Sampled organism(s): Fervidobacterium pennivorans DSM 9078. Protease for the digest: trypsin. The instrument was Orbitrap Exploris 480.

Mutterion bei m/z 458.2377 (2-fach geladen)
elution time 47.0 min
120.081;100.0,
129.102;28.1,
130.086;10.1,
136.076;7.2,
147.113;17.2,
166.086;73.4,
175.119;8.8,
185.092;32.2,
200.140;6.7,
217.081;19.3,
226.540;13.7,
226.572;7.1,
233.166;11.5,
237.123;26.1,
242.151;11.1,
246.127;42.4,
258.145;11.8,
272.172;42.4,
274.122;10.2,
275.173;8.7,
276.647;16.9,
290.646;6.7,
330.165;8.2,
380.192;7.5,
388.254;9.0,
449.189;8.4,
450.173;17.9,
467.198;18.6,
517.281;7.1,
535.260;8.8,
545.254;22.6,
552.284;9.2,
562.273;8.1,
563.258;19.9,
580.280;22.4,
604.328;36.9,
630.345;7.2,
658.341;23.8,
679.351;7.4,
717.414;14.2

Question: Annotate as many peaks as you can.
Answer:
166.086,y1 +F
237.123,y2 +A
467.198,b4
580.280,b5 +I
290.646,b5++
679.351,b6 +V
449.189,b4-H2O
450.173,b4-NH3
562.273,b5-H2O
563.258,b5-NH3
552.284,a5
120.081,imm(F)

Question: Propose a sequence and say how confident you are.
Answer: QSHNIVAF
Confidence: high

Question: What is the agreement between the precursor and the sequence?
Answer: We calculate m/z 458.2378, so the error is -0.2 ppm.

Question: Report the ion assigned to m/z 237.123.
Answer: m/z 237.123: y2, the last 2 residues (AF), charge 1+.